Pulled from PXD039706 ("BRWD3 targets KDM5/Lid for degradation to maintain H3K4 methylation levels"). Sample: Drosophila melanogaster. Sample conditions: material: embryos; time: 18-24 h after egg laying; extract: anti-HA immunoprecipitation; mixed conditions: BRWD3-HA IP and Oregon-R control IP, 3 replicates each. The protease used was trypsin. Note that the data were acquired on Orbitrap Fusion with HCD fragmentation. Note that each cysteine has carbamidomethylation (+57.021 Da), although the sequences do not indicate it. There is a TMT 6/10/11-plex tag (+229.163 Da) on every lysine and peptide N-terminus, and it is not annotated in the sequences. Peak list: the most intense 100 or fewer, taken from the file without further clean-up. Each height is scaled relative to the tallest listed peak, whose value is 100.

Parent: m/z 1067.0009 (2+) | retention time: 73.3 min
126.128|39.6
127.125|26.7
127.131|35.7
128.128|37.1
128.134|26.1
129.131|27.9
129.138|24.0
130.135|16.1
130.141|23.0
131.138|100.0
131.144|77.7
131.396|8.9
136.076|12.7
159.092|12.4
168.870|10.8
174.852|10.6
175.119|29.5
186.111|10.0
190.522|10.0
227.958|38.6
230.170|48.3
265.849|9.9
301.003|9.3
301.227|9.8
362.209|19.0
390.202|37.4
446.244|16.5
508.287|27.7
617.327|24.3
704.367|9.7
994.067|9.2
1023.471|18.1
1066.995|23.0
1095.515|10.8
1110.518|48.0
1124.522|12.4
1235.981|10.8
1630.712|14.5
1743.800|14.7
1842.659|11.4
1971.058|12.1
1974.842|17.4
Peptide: CLNSFGDTWGEEGYIR
Estimated probability: 99%
Alternatives: none
Mods: only the fixed ones; Formula: C91[13C]4H138N23[15N]O30S; Theoretical neutral mass: 2131.9836 Da; Explained intensity: 79%; Bonds covered: 8 of 15; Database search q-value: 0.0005; Source protein: RE20049p (Dmel\CG6337, Q7JYA0); Organism: Drosophila melanogaster; Residues the ladder does not order: F5-D7, W9-E12, G13-I15
Fragment annotation: 126.128 reporter | 127.125 reporter | 127.131 reporter | 128.128 reporter | 128.134 reporter | 129.131 reporter | 129.138 reporter | 130.135 reporter | 130.141 reporter | 131.138 reporter | 131.144 reporter | 136.076 immonium Y | 159.092 immonium W | 175.119 y1 | 230.170 whole tag | 362.209 a1 | 390.202 b1 | 508.287 y4 | 617.327 b3 | 704.367 b4 | 1023.471 b7 | 1066.995 p++ | 1110.518 y9 | 1124.522 b8 | 1630.712 y14 | 1743.800 y15